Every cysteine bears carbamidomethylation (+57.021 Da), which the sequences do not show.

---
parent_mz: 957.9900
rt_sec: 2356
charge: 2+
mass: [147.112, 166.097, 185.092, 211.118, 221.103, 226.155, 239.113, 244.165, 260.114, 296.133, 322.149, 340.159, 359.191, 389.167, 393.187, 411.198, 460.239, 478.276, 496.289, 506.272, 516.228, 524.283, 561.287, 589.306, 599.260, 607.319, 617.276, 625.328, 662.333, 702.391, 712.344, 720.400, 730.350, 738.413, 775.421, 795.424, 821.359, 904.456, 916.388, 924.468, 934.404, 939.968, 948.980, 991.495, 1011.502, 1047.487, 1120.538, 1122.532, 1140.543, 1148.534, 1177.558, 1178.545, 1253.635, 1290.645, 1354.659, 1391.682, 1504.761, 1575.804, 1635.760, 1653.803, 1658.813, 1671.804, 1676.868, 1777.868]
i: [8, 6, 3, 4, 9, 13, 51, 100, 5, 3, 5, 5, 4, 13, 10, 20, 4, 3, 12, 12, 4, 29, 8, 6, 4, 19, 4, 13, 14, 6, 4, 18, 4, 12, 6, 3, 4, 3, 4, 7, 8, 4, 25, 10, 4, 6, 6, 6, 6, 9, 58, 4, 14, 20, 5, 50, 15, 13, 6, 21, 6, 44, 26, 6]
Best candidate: HTTAITIGESEITTTDPK
Estimated confidence: 99%
Mods: none
Elemental formula: C81H135N21O32
Calculated mass: 1913.9582 Da
Precursor mass error: +3.8 ppm
Matched intensity: 85%
Source protein: Uncharacterized protein (SMACR_07569, A0A8S9A337)
Location: 47-64
Protein's organism: Sordaria macrospora
Measured neutral mass: 1913.965 Da
Stretches of unproven order: H1-T2
Peak labels:
ion	m/z
y2	244.165
y11	1177.558
b2	239.113
y13	1391.682
b16	1671.804
b5	524.283
y16	1676.868
parent-H2O^2+	948.980
b16-H2O	1653.803
b4	411.198
y12	1290.645
b6-H2O	607.319
b7-H2O	720.400
y14	1504.761
b12	1253.635
y6	662.333
y2-H2O	226.155
b6	625.328
y15	1575.804
a5	496.289
b5-H2O	506.272
b7	738.413
y9	991.495
b4-H2O	393.187
b2-H2O	221.103
y5	561.287
y1	147.112
b9	924.468
b11	1140.543
y10	1120.538
b11-H2O	1122.532
y7	775.421
b3	340.159
b13	1354.659
b3-H2O	322.149
a2	211.118
y4	460.239
y3	359.191
b10	1011.502
b8	795.424
y8	904.456

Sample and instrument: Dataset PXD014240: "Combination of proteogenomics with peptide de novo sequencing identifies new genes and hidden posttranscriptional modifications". This sample is of Sordaria macrospora origin. Recorded for this sample: strain: R19027 (wild type); genotype: wild type; genome: PRJNA391581; material: mycelium; time: 7 days; medium: BMM liquid medium; method: trypsin digestion, pH 8. Proteins were digested with trypsin.